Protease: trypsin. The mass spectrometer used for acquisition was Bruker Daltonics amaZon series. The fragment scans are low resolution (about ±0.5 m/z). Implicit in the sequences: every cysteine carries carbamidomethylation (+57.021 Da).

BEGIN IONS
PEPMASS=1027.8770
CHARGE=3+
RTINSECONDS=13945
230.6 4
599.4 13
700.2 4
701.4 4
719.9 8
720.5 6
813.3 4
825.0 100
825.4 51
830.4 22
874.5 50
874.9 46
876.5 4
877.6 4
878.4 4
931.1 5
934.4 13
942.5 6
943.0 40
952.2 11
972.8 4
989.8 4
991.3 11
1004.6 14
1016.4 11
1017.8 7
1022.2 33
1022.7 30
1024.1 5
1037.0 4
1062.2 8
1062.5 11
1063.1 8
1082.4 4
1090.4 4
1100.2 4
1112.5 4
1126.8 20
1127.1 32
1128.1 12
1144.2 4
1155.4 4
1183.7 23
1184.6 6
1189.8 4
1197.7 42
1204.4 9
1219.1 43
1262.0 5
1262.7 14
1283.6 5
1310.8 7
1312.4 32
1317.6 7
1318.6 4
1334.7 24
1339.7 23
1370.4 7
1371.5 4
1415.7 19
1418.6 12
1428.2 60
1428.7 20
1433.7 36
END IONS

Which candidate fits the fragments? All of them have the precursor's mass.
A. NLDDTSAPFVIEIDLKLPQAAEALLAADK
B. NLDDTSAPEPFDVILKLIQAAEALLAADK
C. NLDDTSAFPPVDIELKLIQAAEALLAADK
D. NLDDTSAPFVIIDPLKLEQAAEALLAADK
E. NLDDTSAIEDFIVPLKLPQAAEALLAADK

Final answer: E, NLDDTSAIEDFIVPLKLPQAAEALLAADK.

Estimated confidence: 99%
Matched peaks:
y12^2+	599.4
b7-17	700.2
y14^2+	719.9
y16^2+	825.0
y8 or b8	830.4
y17^2+	874.5
b16-18^2+	877.6
y18^2+	931.1
b17-18^2+ or b17-17^2+	934.4
b9-17	942.5
b17^2+	943.0
y27^3+	952.2
b18^2+	991.3
y19^2+	1004.6
p-18^3+	1022.2
y20^2+	1062.5
y21^2+ or b21^2+	1126.8
y12	1197.7
b11-17	1204.4
y23^2+	1219.1
y13	1310.8
b12-17	1317.6
b12-17 isotope	1318.6
b12	1334.7
b25^2+	1339.7
y26^2+	1370.4
b13-18	1415.7
y27^2+	1428.2
b13	1433.7